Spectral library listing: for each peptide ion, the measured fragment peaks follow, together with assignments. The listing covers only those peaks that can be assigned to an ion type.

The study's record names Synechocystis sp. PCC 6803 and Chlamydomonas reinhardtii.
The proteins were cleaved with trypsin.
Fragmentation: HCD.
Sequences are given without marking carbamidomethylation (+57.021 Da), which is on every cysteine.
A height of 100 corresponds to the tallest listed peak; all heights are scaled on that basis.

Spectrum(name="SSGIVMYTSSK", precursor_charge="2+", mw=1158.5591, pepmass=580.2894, mz=np.array([136.08, 147.08, 157.06, 175.07, 214.08, 232.09, 270.18, 317.18, 321.18, 345.17, 422.22, 585.29, 716.33, 815.39, 985.50]), I=np.array([14, 24, 13, 24, 55, 28, 11, 28, 25, 13, 16, 51, 77, 100, 28]), ion=["imm. Y", "a2", "b2-18", "b2", "b3-18", "b3", "int GIV", "a4", "y3", "b4", "y4", "y5", "y6", "y7", "y9"])
Estimated confidence: 99%